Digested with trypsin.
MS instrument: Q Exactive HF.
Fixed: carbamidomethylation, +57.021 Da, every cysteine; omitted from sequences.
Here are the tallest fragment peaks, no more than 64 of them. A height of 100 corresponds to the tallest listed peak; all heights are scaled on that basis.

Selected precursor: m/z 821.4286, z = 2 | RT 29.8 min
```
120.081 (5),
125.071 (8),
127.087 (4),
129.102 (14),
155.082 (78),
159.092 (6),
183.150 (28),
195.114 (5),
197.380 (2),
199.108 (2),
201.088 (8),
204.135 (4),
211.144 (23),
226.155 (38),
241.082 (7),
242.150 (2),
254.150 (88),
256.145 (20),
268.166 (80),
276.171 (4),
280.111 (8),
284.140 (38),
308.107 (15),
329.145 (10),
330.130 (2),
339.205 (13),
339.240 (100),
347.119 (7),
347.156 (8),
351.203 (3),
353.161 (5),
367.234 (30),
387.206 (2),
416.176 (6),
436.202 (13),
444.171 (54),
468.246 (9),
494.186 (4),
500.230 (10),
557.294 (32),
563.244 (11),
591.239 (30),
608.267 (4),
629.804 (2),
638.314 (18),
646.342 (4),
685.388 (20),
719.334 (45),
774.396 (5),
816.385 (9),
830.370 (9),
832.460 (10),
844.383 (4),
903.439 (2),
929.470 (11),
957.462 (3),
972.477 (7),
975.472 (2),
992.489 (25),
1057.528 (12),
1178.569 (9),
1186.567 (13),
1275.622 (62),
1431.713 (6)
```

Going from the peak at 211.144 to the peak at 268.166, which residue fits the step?
Gap of 57.022 observed, consistent with residue mass 57.021 for glycine (G).

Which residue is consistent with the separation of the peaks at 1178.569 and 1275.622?
The spacing comes out at 97.053. That corresponds to proline (P), residue mass 97.053.

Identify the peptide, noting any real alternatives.
IPGVPWCFKPLQEA [high]

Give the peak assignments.
imm(F) = 120.08 | imm(W) = 159.09 | a2 = 183.15 | y2-H2O = 201.09 | b2 = 211.14 | internal-PGV = 254.15 | b3 = 268.17 | y3-H2O = 329.15 | y3-NH3 = 330.13 | internal-PLQ = 339.21 | a4 = 339.24 | y3 = 347.16 | internal-PGVP = 351.20 | b4 = 367.23 | internal-CFK = 436.20 | internal-PWC = 444.17 | internal-PLQE = 468.25 | internal-WCF = 494.19 | y5 = 557.29 | internal-PWCF = 591.24 | y10-NH3²⁺ = 629.80 | y10²⁺ = 638.31 | y6 = 685.39 | internal-PWCFK = 719.33 | internal-PWCFKP = 816.39 | y7 = 832.46 | a8 = 929.47 | b8 = 957.46 | y8 = 992.49 | y9 = 1178.57 | y10 = 1275.62 | y12 = 1431.71

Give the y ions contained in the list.
y3, y5, y6, y7, y8, y9, y10 and y12.